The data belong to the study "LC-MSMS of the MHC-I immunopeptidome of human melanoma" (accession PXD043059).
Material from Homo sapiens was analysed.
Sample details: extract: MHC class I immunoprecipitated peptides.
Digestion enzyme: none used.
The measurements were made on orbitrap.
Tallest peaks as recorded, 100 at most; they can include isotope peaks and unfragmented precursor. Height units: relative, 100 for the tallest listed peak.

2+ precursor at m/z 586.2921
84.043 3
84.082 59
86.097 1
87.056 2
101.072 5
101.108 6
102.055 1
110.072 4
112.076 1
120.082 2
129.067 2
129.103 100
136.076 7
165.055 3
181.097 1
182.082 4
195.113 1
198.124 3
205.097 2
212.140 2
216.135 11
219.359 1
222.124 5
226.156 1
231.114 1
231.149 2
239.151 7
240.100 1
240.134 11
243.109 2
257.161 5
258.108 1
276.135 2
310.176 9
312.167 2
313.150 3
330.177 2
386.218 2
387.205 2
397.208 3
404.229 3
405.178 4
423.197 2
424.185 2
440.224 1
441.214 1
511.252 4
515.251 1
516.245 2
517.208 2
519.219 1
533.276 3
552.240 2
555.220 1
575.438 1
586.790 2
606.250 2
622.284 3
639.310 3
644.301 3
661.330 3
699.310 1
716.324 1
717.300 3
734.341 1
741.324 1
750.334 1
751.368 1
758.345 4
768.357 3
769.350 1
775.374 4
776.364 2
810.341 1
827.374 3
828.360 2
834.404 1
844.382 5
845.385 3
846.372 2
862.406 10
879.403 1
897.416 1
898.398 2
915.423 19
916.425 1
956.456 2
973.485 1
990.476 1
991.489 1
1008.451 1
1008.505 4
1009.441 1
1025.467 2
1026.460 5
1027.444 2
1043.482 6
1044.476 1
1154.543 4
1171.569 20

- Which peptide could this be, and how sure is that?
  KQFEQNSKY
Assignment confidence: confident
Close rivals: none close

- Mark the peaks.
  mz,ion
84.082,imm. K-NH3
1171.569,precursor
915.423,y7
240.134,b2-NH3
862.406,b7
310.176,y2
239.151,b2-H2O
136.076,imm. Y
1043.482,y8
101.108,a1
1026.460,y8-NH3
101.072,imm. Q
257.161,b2
182.082,y1
405.178,internal-QFE
511.252,y4
775.374,b6
758.345,b6-NH3
768.357,y6
404.229,b3
622.284,y5-NH3
639.310,y5
661.330,b5
84.043,imm. E-H2O
397.208,y3
644.301,b5-NH3
533.276,b4
87.056,imm. N
516.245,b4-NH3
312.167,internal-NSK-H2O
898.398,y7-NH3
423.197,b7-NH3(2+)
1025.467,y8-H2O
330.177,internal-NSK
387.205,b3-NH3
120.082,imm. F
386.218,b3-H2O
916.425,y7+i
519.219,internal-FEQN
102.055,imm. E
897.416,y7-H2O
1044.476,y8+i

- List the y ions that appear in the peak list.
  y1, y2, y3, y4, y5, y6, y7 and y8.

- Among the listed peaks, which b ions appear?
  b2, b3, b4, b5, b6 and b7.

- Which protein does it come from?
  Probable E3 ubiquitin-protein ligase HERC6 (HERC6, Q8IVU3), residues 909 to 917.

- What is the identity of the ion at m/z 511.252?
  m/z 511.252 is identified as y4, representing the last 4 residues (NSKY), charge 1+.